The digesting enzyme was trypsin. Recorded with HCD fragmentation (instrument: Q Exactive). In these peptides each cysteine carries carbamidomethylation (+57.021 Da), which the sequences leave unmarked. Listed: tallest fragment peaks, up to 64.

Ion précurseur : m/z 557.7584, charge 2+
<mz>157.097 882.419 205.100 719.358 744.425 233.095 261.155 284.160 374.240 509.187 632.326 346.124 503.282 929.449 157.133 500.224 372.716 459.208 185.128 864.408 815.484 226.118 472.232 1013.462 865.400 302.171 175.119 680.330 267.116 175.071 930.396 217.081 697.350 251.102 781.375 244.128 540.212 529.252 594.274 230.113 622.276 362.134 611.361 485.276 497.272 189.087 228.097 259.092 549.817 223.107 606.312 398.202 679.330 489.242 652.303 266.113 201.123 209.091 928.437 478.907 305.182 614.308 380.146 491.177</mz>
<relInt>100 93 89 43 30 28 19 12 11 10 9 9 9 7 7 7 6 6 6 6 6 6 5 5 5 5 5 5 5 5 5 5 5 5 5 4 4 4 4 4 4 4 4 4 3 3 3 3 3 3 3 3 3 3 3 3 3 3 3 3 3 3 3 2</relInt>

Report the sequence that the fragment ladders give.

The precursor has m/z 557.7584 and charge 2+, which gives a neutral mass of 1113.502 Da.

y ladder, starting at 19.018 for water plus a proton, read from the C-terminus:
y2 261.155: +242.137 = possibly E + L/I, or K + N
y3 374.240: +113.085 = L/I
y4 503.282: +129.042 = E
y5 632.326: +129.044 = E
y6 719.358: +87.032 = S
y7 882.419: +163.061 = Y
y8 1013.462: +131.043 = M
Difference between MH+ and the last y ion: 101.05 = T

Partial sequence: TMYSEEL<gap 242.137>. Each L may be isoleucine.

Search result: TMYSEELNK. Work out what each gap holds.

242.137 Da is NK, whose residues add up to 242.138.
Calculated mass 1113.501 Da; observed 1113.502 Da.

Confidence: confident, 99%
Peak identities: 189.09 int(SE-CO), 205.10 a(2), 217.08 int(SE), 223.11 int(YS-CO), 233.10 b(2), 244.13 y(2)-NH3, 251.10 int(YS), 259.09 int(EE), 261.16 y(2), 346.12 int(SEE), 362.13 int(YSE-H2O), 374.24 y(3), 380.15 int(YSE), 459.21 int(SEEL), 485.28 y(4)-H2O, 503.28 y(4), 509.19 int(YSEE), 614.31 y(5)-H2O, 632.33 y(5), 719.36 y(6), 864.41 y(7)-H2O, 865.40 y(7)-NH3, 882.42 y(7), 1013.46 y(8)